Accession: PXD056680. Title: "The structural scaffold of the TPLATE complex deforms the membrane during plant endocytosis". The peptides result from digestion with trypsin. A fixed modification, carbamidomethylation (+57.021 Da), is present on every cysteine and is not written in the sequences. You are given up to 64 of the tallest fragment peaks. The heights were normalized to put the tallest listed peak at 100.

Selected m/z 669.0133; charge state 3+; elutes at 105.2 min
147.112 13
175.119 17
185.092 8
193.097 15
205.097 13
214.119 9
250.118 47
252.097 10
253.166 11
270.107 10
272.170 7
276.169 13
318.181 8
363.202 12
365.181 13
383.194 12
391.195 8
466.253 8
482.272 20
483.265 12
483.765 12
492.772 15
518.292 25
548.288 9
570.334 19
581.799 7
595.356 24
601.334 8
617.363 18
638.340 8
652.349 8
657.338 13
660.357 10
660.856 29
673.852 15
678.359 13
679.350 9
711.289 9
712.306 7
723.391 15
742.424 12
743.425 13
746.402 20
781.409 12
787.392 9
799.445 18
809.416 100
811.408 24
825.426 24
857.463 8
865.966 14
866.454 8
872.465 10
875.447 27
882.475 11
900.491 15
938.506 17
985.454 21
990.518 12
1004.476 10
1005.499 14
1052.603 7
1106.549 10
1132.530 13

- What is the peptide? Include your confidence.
  LRPDIFGTTEEEVSNAVK 99%

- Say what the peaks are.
  - 147.112: y1
- 175.119: b3-H2O^2
- 253.166: b2-NH3
- 318.181: int IFG
- 363.202: b6-NH3^2
- 482.272: b4
- 518.292: y5
- 595.356: b5
- 617.363: y6
- 742.424: b6
- 746.402: y7
- 799.445: b7
- 875.447: y8
- 882.475: b8-H2O
- 900.491: b8

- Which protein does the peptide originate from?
  Probable splicing factor 3A subunit 1 (At1g14650, Q8RXF1), residues 471 to 488 (shared; other genes: 5).

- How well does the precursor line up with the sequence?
  Since the calculated m/z is 669.0127, the error works out to +0.8 ppm.

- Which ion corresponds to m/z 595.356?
  Peak m/z 595.356 -> b5: the first 5 residues (LRPDI), charge 1+.

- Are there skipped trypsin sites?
  Count: 0.